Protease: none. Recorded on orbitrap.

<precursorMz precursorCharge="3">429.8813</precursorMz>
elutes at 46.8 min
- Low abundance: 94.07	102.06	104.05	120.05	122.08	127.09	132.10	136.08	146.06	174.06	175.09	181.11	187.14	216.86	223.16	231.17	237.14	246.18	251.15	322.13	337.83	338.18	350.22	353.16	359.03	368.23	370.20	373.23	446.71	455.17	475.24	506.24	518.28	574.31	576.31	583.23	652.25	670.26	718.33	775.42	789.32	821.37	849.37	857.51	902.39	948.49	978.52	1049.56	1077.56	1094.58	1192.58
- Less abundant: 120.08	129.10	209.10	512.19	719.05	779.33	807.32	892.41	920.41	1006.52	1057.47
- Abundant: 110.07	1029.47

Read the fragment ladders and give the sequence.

The precursor is at m/z 429.8813, its charge is 3+, and its neutral mass is 1286.622 Da.

y ladder as read from the C-terminus, with water plus a proton (19.018) as the base:
y1 132.10: +113.08 = L/I
y2 231.17: +99.07 = V
y3 368.23: +137.06 = H
y? 948.49: +580.26 = an unresolved gap
Last y ion to whole peptide (MH+): 339.14 = an unresolved gap

b series, N-terminal end first, starting from the mass of a proton (1.007):
b2 209.10: +208.09 = perhaps A + H (order unknown)
b4 455.17: +246.07 = perhaps D + M (order unknown)
b5 512.19: +57.02 = G
b6 583.23: +71.04 = A
b7 670.26: +87.03 = S
b8 807.32: +137.06 = H
b9 920.41: +113.09 = L/I
b10 1057.47: +137.06 = H
MH+ minus water minus the last b ion: 212.15 = perhaps L/I + V (order unknown)

Given the precursor mass, the b ion at 209.10 and the y ion at 948.49 break bonds that are 131.05 apart: M
Given the precursor mass, the b ion at 455.17 and the y ion at 948.49 break bonds that are 115.02 apart: D

The steps fix {208.09}MDGASHLHVL, where a mass stands for residues that they leave open. L stands for leucine or isoleucine, which have the same mass.

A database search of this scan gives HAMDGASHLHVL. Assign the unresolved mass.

Gap 208.09 -> HA (208.096)
Calculated mass 1286.619 Da; observed 1286.622 Da.

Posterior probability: 0.99
Peak assignments: immonium M 104.05, immonium H 110.07, y(1) 132.10, a(2) 181.11, b(2) 209.10, int(HL-CO) 223.16, y(2) 231.17, int(HV) 237.14, int(HL) 251.15, b(3)-H2O 322.13, int(SHL) 338.18, y(3)-H2O 350.22, int(GASH) 353.16, y(3) 368.23, b(4) 455.17, int(SHLH) 475.24, b(5) 512.19, b(6) 583.23, b(7)-H2O 652.25, b(7) 670.26, a(8) 779.33, b(8)-H2O 789.32, b(8) 807.32, a(9) 892.41, b(9)-H2O 902.39, b(9) 920.41, y(9) 948.49, a(10) 1029.47, b(10) 1057.47